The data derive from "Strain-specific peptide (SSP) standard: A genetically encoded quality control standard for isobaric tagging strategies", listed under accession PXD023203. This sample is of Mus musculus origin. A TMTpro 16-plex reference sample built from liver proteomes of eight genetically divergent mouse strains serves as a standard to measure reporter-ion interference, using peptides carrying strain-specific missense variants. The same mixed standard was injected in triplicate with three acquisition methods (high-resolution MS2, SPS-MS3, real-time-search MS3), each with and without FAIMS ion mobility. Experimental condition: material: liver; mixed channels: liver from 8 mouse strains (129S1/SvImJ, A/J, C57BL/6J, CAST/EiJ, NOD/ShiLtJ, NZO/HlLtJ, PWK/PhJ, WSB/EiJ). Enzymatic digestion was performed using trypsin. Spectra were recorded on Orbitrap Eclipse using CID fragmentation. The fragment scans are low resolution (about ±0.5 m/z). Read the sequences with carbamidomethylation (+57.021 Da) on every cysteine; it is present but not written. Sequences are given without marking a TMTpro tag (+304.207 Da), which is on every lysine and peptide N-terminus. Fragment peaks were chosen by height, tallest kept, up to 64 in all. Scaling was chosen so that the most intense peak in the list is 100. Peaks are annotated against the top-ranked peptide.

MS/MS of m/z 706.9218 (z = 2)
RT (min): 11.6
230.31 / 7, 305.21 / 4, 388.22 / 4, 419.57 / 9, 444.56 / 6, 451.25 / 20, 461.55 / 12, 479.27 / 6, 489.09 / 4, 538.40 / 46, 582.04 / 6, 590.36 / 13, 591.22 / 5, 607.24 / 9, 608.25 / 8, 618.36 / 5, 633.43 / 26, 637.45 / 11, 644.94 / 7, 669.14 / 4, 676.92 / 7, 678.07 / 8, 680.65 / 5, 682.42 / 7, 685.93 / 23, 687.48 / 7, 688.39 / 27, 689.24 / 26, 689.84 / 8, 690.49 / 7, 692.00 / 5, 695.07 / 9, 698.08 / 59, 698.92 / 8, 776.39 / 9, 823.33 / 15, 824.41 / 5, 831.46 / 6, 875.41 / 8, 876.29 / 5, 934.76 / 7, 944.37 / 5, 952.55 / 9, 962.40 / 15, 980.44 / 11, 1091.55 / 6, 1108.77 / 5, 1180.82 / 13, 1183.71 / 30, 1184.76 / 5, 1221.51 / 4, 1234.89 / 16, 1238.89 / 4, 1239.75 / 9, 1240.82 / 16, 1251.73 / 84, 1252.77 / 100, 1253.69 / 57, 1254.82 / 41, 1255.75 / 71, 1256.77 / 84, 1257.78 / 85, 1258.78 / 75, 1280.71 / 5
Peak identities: {"y1": 451.25, "y2": 538.40, "y3": 637.45, "y5": 823.33, "y6": 952.55, "b1": 461.55, "b2": 590.36, "b4": 776.39, "b5": 875.41, "b6": 962.40, "y4-H2O": 690.49, "b3-H2O": 687.48, "b3-NH3": 688.39, "b6-H2O": 944.37, "p-H2O++": 698.08, "b2 isotope": 591.22, "y5 isotope": 824.41, "b5 isotope": 876.29}
Ranking:
- REDAVSK | fairly confident
Modifications: only the fixed ones
Elemental formula: C48[13C]14H107N13[15N]4O19
Calculated monoisotopic mass: 1411.8280 Da
Mass error: +0.7 ppm
Bond coverage: 5 of 6
Protein match: Translocon-associated protein subunit gamma (Ssr3, Q9DCF9)
Position in protein: 92-98
Neutral mass: 1411.829 Da
Residues whose order the peaks leave open: D3-A4